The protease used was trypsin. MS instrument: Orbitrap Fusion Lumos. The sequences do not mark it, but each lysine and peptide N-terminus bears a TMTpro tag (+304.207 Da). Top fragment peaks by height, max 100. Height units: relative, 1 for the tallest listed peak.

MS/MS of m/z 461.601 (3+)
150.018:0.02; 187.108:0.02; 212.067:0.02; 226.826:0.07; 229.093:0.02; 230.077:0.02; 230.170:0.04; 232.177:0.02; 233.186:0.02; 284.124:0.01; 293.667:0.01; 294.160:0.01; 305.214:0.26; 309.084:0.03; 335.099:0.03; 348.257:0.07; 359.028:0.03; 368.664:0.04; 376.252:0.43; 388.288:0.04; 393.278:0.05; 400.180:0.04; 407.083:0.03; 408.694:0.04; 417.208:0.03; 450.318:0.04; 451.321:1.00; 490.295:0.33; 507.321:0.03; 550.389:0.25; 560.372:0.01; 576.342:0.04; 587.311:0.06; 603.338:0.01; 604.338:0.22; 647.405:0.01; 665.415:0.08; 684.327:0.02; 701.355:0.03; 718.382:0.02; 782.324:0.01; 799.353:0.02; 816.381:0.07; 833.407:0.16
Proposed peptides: {"ANNNDVK": "99%"}
Modified residues: only the fixed ones; Chemical formula: C46[13C]14H101N13[15N]4O19; Matched intensity: 80%; Cleavages seen: 6 of 6; Observed mass: 1381.781 Da; Stretches of unproven order: none
What each peak is: 229.093: int(NN); 230.077: int(ND); 305.214: intact tag; 348.257: a1; 376.252: b1; 451.321: y1; 490.295: b2; 550.389: y2; 576.342: a3; 587.311: b3-NH3; 604.338: b3; 647.405: y3-H2O; 665.415: y3; 701.355: b4-NH3; 718.382: b4; 816.381: b5-NH3; 833.407: b5